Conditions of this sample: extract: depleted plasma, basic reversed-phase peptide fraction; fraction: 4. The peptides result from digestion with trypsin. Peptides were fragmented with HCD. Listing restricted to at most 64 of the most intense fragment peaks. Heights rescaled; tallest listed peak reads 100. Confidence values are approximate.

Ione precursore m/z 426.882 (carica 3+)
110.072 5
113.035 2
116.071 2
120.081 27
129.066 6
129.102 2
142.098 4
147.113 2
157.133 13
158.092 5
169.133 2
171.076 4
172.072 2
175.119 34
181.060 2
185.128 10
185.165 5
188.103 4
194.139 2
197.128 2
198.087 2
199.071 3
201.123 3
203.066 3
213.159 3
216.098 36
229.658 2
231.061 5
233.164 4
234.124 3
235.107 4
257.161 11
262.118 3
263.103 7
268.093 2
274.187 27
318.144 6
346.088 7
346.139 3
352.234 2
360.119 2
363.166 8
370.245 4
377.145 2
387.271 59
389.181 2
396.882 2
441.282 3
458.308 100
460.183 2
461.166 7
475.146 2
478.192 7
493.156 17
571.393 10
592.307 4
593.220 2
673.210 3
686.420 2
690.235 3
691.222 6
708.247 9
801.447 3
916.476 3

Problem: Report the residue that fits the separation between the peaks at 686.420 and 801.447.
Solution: The gap comes to 115.027. The residue that fits is asparagine (N) with deamidation, residue mass 115.027.

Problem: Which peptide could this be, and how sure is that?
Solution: TNFDN(deam)DIALVR [firm, 99%]

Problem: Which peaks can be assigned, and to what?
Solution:
mz,ion
175.119,y1
274.187,y2
387.271,y3
194.139,y3^2
458.308,y4
229.658,y4^2
571.393,y5
686.420,y6
801.447,y7
916.476,y8
216.098,b2
363.166,b3
478.192,b4
593.220,b5
708.247,b6
158.092,y1-NH3
257.161,y2-NH3
370.245,y3-NH3
441.282,y4-NH3
198.087,b2-H2O
199.071,b2-NH3
346.139,b3-NH3
460.183,b4-H2O
461.166,b4-NH3
690.235,b6-H2O
691.222,b6-NH3
188.103,a2
157.133,internal IA-CO
185.128,internal IA
185.165,internal LV-CO
203.066,internal DN(deam)-CO
213.159,internal LV
231.061,internal DN(deam)
234.124,internal NF-CO
235.107,internal FD-CO
262.118,internal NF
263.103,internal FD
346.088,internal DN(deam)D
377.145,internal NFD
493.156,internal FDN(deam)D
120.081,imm F

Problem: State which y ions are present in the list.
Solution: y1, y2, y3, y4, y5, y6, y7 and y8.

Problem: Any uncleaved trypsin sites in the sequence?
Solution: Missed cleavages: none.

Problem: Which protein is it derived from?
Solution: Complement C1s subcomponent (C1S, P09871), residues 524 to 534.

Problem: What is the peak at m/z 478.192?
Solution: The annotation at m/z 478.192 is b4, which stands for the first 4 residues (TNFD), charge 1+.